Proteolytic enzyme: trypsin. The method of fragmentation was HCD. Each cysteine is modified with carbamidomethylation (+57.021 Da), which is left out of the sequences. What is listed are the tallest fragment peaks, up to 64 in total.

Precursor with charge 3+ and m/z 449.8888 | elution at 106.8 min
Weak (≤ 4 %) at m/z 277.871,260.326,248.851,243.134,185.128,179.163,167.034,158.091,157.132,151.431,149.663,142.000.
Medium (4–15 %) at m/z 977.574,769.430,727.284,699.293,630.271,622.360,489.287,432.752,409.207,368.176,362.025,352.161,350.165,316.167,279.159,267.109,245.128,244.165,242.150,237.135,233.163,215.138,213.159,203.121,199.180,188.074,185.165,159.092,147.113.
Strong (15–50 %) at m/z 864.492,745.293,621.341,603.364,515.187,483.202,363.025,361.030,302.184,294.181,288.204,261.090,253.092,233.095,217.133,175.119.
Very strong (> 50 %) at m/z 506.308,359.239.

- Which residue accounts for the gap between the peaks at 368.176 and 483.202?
  The gap is 115.026, which matches aspartate (D), residue mass 115.027.

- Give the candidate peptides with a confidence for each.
  MVHDFDPFALR, secure, 99%

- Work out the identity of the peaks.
  y1 at 175.12, y2 at 288.20, y3 at 359.24, y4 at 506.31, y5 at 603.36, y5^2 at 302.18, b3 at 368.18, b4 at 483.20, b5 at 630.27, b6 at 745.29, y1-NH3 at 158.09, y4-NH3 at 489.29, b3-H2O at 350.17, b6-H2O at 727.28, a2 at 203.12, int AL-CO at 157.13, int AL at 185.13, int PF-CO at 217.13, int VH at 237.14, int PF at 245.13, int HD at 253.09, int PFA at 316.17, int VHD at 352.16, int HDFD at 515.19